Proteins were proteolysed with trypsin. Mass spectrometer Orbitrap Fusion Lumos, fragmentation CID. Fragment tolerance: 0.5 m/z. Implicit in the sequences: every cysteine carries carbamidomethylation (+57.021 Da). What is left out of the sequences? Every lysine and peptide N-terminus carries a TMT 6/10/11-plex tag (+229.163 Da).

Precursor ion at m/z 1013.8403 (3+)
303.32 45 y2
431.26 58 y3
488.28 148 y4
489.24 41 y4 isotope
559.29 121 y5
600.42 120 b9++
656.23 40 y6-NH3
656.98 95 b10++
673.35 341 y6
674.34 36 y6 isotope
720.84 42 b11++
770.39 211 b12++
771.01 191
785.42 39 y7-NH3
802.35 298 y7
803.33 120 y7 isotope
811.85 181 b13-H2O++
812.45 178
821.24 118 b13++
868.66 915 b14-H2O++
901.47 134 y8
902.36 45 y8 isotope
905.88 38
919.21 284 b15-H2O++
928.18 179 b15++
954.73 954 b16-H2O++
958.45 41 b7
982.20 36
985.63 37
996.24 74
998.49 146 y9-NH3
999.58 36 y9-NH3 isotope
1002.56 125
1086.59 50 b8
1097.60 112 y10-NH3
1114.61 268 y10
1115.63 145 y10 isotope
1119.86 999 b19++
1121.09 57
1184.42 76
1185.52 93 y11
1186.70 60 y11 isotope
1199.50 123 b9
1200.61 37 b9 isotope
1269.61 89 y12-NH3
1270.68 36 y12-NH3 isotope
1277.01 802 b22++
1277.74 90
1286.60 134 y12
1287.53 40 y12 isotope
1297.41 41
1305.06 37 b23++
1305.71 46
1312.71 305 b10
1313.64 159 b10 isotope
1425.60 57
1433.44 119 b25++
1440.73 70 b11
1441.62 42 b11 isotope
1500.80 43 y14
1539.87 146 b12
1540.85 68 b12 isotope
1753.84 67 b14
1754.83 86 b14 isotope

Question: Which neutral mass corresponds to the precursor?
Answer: From (m/z − 1.00728) × 3 we get 3038.499 Da.

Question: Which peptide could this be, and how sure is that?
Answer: NPDGDDDQLIQVTITAVNVENAGQQR, probability 0.99